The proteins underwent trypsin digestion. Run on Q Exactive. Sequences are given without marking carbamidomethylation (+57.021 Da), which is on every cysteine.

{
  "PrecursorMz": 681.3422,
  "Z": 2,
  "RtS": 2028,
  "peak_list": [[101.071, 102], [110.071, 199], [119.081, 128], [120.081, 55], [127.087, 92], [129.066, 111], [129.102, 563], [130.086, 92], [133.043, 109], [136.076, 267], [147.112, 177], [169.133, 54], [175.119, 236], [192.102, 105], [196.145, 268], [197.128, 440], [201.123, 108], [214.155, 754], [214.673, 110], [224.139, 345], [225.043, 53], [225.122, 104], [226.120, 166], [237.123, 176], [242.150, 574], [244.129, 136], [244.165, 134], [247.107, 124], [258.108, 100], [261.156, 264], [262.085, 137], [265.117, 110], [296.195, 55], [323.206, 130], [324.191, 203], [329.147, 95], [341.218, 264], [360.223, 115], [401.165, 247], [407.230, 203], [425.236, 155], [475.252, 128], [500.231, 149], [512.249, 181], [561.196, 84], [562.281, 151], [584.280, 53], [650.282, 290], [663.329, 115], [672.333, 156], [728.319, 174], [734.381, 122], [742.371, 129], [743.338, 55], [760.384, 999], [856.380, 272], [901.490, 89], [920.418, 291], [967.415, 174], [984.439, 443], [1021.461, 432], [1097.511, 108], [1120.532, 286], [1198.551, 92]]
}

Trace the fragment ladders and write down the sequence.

Precursor record: m/z 681.3422 | charge 2+ | neutral mass 1360.670 Da.

Take water plus a proton (19.018) as the start and read the y series from the C-terminus:
y1 147.112: +128.094 = K
y2 261.156: +114.044 = N
y3 360.223: +99.067 = V
y4 475.252: +115.029 = D
y5 562.281: +87.029 = S
y6 663.329: +101.048 = T
y7 760.384: +97.055 = P
y8 920.418: +160.034 = C(+57.02)
y9 1021.461: +101.043 = T
y10 1120.532: +99.071 = V
How far from the last y ion to MH+? 241.15 = possibly L/I + Q (order not shown)

b series from the N-terminal end, starting value H+ (1.007):
b2 242.150: +241.143 = possibly L/I + Q (order not shown)
b3 341.218: +99.068 = V

What the steps support is [241.143 Da]VTCPTSDVNK; they leave the rest open.

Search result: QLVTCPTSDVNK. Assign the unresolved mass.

Gap 241.143 -> QL (241.143)
Its calculated mass is 1360.666 Da, and the precursor gives 1360.670.

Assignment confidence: confident, 99%
Peaks accounted for:
| m/z | ion |
|---|---|
| 101.071 | a1 |
| 129.102 | y1-H2O |
| 130.086 | y1-NH3 |
| 133.043 | imm C(cam) |
| 147.112 | y1 |
| 201.123 | internal VT |
| 214.155 | a2 |
| 224.139 | b2-H2O |
| 225.122 | b2-NH3 |
| 242.150 | b2 |
| 244.129 | y2-NH3 |
| 261.156 | y2 |
| 262.085 | internal TC |
| 323.206 | b3-H2O |
| 324.191 | b3-NH3 |
| 329.147 | internal DVN |
| 341.218 | b3 |
| 360.223 | y3 |
| 401.165 | internal PTSD |
| 425.236 | b4-NH3 |
| 475.252 | y4 |
| 500.231 | internal PTSDV |
| 562.281 | y5 |
| 584.280 | b5-H2O |
| 663.329 | y6 |
| 672.333 | p-H2O++ |
| 742.371 | y7-H2O |
| 760.384 | y7 |
| 920.418 | y8 |
| 984.439 | b9-H2O |
| 1021.461 | y9 |
| 1120.532 | y10 |
| 1198.551 | b11-NH3 |